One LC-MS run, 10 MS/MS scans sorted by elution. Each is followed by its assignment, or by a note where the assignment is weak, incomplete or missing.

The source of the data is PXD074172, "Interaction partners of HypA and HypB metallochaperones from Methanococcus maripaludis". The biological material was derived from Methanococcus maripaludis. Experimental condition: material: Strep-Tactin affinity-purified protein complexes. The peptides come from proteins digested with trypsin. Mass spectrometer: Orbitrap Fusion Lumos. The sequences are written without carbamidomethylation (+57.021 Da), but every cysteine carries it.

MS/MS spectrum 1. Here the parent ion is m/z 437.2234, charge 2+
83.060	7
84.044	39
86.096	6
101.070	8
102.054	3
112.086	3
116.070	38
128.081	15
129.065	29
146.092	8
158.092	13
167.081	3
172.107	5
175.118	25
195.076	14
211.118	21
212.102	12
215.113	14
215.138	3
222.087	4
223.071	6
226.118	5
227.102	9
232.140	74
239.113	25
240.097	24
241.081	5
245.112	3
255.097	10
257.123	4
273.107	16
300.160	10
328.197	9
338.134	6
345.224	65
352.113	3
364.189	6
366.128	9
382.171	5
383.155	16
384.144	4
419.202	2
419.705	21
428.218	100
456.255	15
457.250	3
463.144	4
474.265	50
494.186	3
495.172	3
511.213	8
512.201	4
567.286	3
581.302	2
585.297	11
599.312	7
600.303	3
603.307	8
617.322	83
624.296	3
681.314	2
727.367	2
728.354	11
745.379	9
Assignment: QQE[Methyl]ELGR (fairly confident)
Ions assigned: prec-18^2 at 428.218 | y5 at 617.322 | y2 at 232.140 | y3 at 345.224 | y4 at 474.265 | E-18 immonium at 84.044 | b2-18 at 239.113 | y1 at 175.118 | b2-17 at 240.097 | b3-17 at 383.155 | internal E[Methyl]E at 273.107 | y4-18 at 456.255 | y2-17 at 215.113 | y1-17 at 158.092 | y6-17 at 728.354 | internal E[Methyl]E-18 at 255.097 | y5-18^2 at 300.160 | y6 at 745.379 | y3-17 at 328.197 | a1 at 101.070 | b4-18 at 511.213 | y5-18 at 599.312 | L/I immonium at 86.096 | y6-18^2 at 364.189 | b3-18 at 382.171 | b2 at 257.123 | b4-17 at 512.201 | E immonium at 102.054 | internal E[Methyl]E-28 at 245.112 | R-17 immonium at 112.086 | b5-18 at 624.296 | b6-18 at 681.314 | y6-18 at 727.367

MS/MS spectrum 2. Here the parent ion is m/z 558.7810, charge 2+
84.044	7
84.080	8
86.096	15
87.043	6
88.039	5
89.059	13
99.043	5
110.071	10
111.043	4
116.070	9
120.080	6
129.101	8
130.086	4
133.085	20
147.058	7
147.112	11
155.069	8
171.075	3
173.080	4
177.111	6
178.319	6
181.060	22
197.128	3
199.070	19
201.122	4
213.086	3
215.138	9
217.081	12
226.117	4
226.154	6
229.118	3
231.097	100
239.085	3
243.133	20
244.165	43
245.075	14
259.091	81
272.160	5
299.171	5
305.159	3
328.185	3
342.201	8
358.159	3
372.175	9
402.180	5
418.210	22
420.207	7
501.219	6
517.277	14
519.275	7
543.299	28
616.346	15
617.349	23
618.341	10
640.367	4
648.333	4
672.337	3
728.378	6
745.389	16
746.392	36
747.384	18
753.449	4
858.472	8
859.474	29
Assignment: unidentified

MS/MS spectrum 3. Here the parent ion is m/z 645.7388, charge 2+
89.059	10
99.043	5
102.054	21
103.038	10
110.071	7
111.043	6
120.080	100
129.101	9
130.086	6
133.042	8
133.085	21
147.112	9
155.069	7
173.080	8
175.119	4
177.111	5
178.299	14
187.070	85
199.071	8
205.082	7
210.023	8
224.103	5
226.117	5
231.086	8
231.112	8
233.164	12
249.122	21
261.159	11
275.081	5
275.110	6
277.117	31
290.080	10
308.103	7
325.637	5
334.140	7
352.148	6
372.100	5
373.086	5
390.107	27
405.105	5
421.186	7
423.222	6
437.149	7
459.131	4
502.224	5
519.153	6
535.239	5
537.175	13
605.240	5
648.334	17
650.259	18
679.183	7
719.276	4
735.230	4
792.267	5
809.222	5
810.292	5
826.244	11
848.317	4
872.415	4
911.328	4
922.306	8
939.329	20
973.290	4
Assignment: IFCNDCEFEG (confident)
Ions assigned: F immonium at 120.080 | y2-18 at 187.070 | internal EF at 277.117 | internal CND at 390.107 | internal EF-28 at 249.122 | E immonium at 102.054 | b7 at 939.329 | b5 at 650.259 | internal FCND at 537.175 | a2 at 233.164 | b2 at 261.159 | internal CE at 290.080 | b7-17 at 922.306 | C(cam) immonium at 133.042 | b3 at 421.186 | y3-18 at 334.140 | internal FC at 308.103 | y2 at 205.082 | internal CEF at 437.149 | internal NDCE at 519.153 | y3 at 352.148 | b4 at 535.239 | b6 at 810.292 | internal DCE at 405.105 | b6-18 at 792.267 | internal CN at 275.081

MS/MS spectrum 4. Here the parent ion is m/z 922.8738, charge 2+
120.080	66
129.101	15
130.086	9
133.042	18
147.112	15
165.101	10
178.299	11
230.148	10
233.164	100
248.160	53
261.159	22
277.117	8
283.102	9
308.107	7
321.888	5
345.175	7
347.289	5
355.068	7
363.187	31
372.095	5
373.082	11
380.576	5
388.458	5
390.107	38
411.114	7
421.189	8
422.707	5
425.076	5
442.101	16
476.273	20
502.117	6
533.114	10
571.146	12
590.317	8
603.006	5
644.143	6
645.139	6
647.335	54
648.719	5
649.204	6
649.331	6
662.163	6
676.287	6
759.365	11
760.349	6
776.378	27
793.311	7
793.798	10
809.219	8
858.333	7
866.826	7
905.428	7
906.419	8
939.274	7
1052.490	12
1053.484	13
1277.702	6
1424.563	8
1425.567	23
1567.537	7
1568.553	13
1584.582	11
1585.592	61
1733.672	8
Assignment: IFCNDCEFEGD[Dehydrated]LDTK (doubtful); or IFCNDCEFE[Dehydrated]GDLDTK (doubtful); or IFCND[Dehydrated]CEFEGDLDTK (doubtful)
These differ only in where the modification sits.
Ions assigned (top candidate): a2 at 233.164 | F immonium at 120.080 | y2 at 248.160 | internal CND at 390.107 | y3 at 363.187 | b2 at 261.159 | y4 at 476.273 | C(cam) immonium at 133.042 | y1 at 147.112 | y1-18 at 129.101 | y13 at 1584.582 | y2-18 at 230.148 | y1-17 at 130.086 | b3 at 421.189 | y8 at 906.419 | internal EF at 277.117 | y12 at 1424.563 | internal FC at 308.107 | y3-18 at 345.175

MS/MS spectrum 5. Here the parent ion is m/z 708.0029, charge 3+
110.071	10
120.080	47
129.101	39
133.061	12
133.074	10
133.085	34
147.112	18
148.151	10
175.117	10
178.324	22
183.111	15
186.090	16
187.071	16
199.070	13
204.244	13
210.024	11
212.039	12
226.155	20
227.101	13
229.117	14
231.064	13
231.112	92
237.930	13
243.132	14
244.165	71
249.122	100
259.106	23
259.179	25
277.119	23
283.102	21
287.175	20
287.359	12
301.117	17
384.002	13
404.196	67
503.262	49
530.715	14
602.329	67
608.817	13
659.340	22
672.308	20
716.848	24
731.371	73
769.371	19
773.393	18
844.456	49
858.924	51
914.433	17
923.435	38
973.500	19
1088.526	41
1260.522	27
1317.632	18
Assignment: EFEGNLDTKDELEVVCPK (confident)
Ions assigned: a2 at 249.122 | y6 at 731.371 | y2 at 244.165 | y5 at 602.329 | y3 at 404.196 | y15^2 at 858.924 | y7 at 844.456 | y4 at 503.262 | F immonium at 120.080 | y9 at 1088.526 | y1-18 at 129.101 | y16^2 at 923.435 | b11-18 at 1260.522 | y12^2 at 716.848 | b2-18 at 259.106 | b2 at 277.119 | y11^2 at 659.340 | y2-18 at 226.155 | y8 at 973.500 | y1 at 147.112 | y13^2 at 773.393 | y16-18^2 at 914.433 | internal EG at 187.071 | internal LD at 229.117 | internal EL at 243.132 | y10^2 at 608.817

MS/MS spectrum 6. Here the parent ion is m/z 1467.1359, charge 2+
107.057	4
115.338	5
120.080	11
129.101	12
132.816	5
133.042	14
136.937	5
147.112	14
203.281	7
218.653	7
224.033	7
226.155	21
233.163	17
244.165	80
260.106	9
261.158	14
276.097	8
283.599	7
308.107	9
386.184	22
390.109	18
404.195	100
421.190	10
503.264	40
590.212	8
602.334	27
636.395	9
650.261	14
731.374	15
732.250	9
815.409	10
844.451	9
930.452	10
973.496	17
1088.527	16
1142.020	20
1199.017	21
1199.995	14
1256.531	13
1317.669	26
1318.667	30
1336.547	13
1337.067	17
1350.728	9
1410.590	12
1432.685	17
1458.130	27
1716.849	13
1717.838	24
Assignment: IFCNDCEFEGDLDTKDELEVVCPK selected as M+1 (confident)
Ions assigned: y3 at 404.195 | y2 at 244.165 | y4 at 503.264 | y11 iso1 at 1318.667 | prec-17^2 at 1458.130 | y5 at 602.334 | y11 at 1317.669 | y15 at 1717.838 | y3-18 at 386.184 | y2-18 at 226.155 | y19^2 at 1142.020 | internal CND at 390.109 | y8 at 973.496 | y12 at 1432.685 | a2 at 233.163 | y9 at 1088.527 | y6 at 731.374 | C(cam) immonium at 133.042 | b5 at 650.261 | y1 at 147.112 | b2 at 261.158 | y22^2 at 1336.547 | y21^2 at 1256.531 | y1-18 at 129.101 | F immonium at 120.080 | b3 at 421.190 | internal VC at 260.106 | y7 at 844.451 | internal FC at 308.107

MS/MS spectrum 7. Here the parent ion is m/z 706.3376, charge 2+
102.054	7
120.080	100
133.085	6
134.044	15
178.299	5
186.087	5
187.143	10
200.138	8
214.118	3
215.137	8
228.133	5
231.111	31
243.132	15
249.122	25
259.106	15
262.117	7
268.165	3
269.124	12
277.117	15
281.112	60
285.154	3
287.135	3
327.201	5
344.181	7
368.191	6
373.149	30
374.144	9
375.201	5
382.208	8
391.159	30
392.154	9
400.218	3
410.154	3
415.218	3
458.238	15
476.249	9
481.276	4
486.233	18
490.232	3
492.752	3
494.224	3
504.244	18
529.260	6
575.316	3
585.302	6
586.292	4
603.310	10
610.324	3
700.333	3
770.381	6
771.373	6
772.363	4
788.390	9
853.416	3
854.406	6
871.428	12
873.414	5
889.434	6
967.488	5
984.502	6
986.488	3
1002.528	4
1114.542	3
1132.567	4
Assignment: EFNIVNATIEFD (confident)
Ions assigned: F immonium at 120.080 | y2 at 281.112 | b3 at 391.159 | b3-18 at 373.149 | a2 at 249.122 | b4 at 504.244 | b4-18 at 486.233 | y1 at 134.044 | b2-18 at 259.106 | b2 at 277.117 | internal IE at 243.132 | b8-18 at 871.428 | internal NAT-18 at 269.124 | b5 at 603.310 | internal TI-28 at 187.143 | b7 at 788.390 | a4 at 476.249 | internal TI at 215.137 | internal NI-28 at 200.138 | a1 at 102.054 | internal TIE at 344.181 | internal FN at 262.117 | b7-18 at 770.381 | b9-18 at 984.502 | b5-18 at 585.302 | b8 at 889.434 | internal NA at 186.087 | internal NI at 228.133 | internal FNI at 375.201 | internal NIV at 327.201 | b9 at 1002.528 | y3 at 410.154 | b10-17 at 1114.542 | b6-17 at 700.333 | a5 at 575.316 | internal NATI at 400.218 | internal VN at 214.118 | internal VNA at 285.154 | internal ATIE at 415.218 | internal NAT at 287.135

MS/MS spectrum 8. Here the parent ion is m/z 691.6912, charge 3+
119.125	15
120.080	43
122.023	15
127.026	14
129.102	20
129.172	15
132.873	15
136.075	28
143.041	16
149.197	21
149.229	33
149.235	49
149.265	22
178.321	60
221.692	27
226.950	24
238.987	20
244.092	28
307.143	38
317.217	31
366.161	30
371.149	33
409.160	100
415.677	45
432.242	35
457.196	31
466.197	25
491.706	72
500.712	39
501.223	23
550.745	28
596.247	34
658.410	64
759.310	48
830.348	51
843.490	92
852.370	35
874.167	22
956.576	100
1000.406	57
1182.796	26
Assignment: M[Oxidation]HELS[Dehydrated]YATSVLNAILDAVK (tentative); or M[Oxidation]HE[Dehydrated]LSYATSVLNAILDAVK (doubtful)
These differ only in where the modification sits.
Ions assigned (top candidate): y9 at 956.576 | y8 at 843.490 | y6 at 658.410 | b9-18 at 1000.406 | b7 at 830.348 | b6 at 759.310 | b7^2 at 415.677 | b9-18^2 at 500.712 | y4 at 432.242 | b5 at 596.247 | b6-18^2 at 371.149 | y3 at 317.217 | b8-18^2 at 457.196 | Y immonium at 136.075 | b8^2 at 466.197 | y1-18 at 129.102

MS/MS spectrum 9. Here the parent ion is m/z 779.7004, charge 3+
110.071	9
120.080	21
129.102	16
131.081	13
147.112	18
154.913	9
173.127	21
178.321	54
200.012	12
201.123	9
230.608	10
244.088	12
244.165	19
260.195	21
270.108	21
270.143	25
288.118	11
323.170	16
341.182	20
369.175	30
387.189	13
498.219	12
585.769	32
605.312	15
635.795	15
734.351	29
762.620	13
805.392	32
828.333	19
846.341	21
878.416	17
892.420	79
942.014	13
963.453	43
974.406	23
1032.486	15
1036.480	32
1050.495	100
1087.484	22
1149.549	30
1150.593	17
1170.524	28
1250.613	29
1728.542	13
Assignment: no reliable match

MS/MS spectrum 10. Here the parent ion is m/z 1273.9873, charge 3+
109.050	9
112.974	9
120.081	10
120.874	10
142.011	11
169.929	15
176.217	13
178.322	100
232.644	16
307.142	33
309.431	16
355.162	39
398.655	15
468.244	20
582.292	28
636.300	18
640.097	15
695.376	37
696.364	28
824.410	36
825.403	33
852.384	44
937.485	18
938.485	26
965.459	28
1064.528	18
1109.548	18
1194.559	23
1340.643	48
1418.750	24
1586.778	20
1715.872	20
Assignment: [Delta:H(2)C(2)]-VNDINLEIGDLTLISLDQLQFVFEVISEDTICK (tentative)
Ions assigned: y11 at 1340.643 | y7 at 852.384 | b3 at 355.162 | b6 at 695.376 | b7 at 824.410 | y2 at 307.142 | y8 at 965.459 | b5 at 582.292 | b13-18 at 1418.750 | y13 at 1586.778 | b4 at 468.244 | b10 at 1109.548 | y9 at 1064.528 | b8 at 937.485 | y5 at 636.300 | F immonium at 120.081